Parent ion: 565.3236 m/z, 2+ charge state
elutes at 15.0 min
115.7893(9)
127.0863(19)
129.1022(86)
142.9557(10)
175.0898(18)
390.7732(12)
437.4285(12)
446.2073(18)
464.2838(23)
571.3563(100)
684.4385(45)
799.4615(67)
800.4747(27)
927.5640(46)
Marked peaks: 175.09 -> a2 | 446.21 -> b4 | 464.28 -> y8 2+ | 571.36 -> y5 | 684.44 -> y6 | 799.46 -> y7 | 927.56 -> y8
Top hit: AMKDLPVTVR, strong, 90%
Modifications: none | Formula: C49H88N14O14S | Precursor mass error: +0.1 ppm | Matched intensity: 65% | Taxon: Eubacterium maltosivorans | Neutral mass: 1128.633 Da | Order not shown by the fragments: A1-M2, P6-R10

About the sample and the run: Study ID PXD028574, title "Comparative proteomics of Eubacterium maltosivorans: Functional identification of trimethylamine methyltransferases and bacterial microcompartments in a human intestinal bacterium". The sample analysed here came from Eubacterium maltosivorans. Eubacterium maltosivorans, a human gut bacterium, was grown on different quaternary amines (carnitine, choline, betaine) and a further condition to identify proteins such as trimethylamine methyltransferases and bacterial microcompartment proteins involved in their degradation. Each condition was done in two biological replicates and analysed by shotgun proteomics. Experimental condition: material: cells; medium: basal medium with 2.5 g/L peptone and 2.5 g/L yeast extract; time: late exponential phase. The digest was prepared with trypsin. MS/MS on Orbitrap Exploris 480, fragmentation by HCD.